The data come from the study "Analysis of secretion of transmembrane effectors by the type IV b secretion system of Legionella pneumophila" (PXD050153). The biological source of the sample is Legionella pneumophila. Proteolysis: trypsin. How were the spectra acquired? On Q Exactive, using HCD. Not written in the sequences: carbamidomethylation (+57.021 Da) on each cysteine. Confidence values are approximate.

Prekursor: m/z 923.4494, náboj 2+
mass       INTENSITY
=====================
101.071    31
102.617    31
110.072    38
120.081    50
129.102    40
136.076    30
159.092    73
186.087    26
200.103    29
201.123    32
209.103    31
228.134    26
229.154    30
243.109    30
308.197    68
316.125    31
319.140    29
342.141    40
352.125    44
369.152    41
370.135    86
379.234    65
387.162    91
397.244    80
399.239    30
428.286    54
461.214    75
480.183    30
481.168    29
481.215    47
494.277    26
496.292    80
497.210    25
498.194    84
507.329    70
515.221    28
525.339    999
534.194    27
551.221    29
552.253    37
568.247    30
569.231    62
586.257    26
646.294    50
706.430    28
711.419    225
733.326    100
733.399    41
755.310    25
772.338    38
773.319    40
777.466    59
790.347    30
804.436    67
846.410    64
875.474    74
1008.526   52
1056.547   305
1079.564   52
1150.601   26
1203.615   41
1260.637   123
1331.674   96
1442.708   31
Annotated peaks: 461.214 -> y4, 646.294 -> y6 +GQ, 733.326 -> y7 +S, 846.410 -> y8 +L, 1056.547 -> y10 +PL, 1203.615 -> y11 +F, 1260.637 -> y12 +G, 1331.674 -> y13 +A, 316.125 -> b4, 387.162 -> b5 +A, 515.221 -> b6 +Q, 586.257 -> b7 +A, 790.347 -> b9 +GF, 1442.708 -> y14-NH3, 369.152 -> b5-H2O, 370.135 -> b5-NH3, 497.210 -> b6-H2O, 498.194 -> b6-NH3, 568.247 -> b7-H2O, 569.231 -> b7-NH3, 772.338 -> b9-H2O, 773.319 -> b9-NH3, 243.109 -> internal GNA, 101.071 -> Imm-Q, 110.072 -> Imm-H, 120.081 -> Imm-F, 136.076 -> Imm-Y
Interpretation: GSGNAQAGFPLLSGQHAAY
Posterior probability: 0.99
Competing matches: none
PTMs: none
Theoretical neutral mass: 1844.8806 Da
Share of listed intensity explained: 38%
Bond coverage: 10 of 18
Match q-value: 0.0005
Observed mass: 1844.884 Da
Cleavage: one end was not made by the enzyme